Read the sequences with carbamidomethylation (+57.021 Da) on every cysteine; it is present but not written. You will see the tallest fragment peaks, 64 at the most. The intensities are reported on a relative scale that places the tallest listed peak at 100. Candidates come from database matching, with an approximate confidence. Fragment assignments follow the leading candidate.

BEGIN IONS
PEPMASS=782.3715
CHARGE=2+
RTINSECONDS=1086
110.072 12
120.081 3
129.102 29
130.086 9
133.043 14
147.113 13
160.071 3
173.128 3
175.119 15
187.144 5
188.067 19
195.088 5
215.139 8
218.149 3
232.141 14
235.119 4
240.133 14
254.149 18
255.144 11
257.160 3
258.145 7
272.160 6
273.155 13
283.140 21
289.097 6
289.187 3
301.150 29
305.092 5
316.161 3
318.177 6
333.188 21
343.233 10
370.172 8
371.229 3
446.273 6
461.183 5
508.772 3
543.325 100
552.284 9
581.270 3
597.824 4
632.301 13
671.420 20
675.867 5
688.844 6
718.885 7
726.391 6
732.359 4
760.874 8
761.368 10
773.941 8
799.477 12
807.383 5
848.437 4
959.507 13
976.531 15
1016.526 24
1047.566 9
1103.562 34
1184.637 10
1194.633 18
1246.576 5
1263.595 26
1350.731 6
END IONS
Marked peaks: 175.119 [y1 +R], 232.141 [y2 +G], 333.188 [y3 +T], 446.273 [y4 +I], 543.325 [y5 +P], 671.420 [y6 +K], 799.477 [y7 +Q], 959.507 [y8 +C], 1016.526 [y9 +G], 508.772 [y9++], 1103.562 [y10 +S], 552.284 [y10++], 1263.595 [y11 +C], 632.301 [y11++], 688.844 [y12++ +L], 732.359 [y13++ +S], 188.067 [b2 +[Carbamyl]-GS], 301.150 [b3 +L], 461.183 [b4 +C], 316.161 [y3-NH3], 1246.576 [y11-NH3], 283.140 [b3-H2O], 160.071 [a2], 273.155 [a3], 187.144 [internal IT-CO], 215.139 [internal IT], 254.149 [internal ITG-H2O], 257.160 [internal QK], 272.160 [internal ITG], 289.097 [internal CQ], 305.092 [internal CSG], 133.043 [imm(C(cam))]
Peptide: [Carbamyl]-GSLCSGCQKPITGR (prob. 99%)
Bond coverage: 13 of 13
Protein's organism: Homo sapiens

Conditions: The material is from Homo sapiens. Recorded for this sample: material: lung tissue; clinical group: adjacent non-tumor lung; method: label-free LC-MS/MS, Q Exactive, basic reversed-phase fractionation; fraction: bRPLC fraction 08. Proteolysis: trypsin. Fragmentation mode: HCD.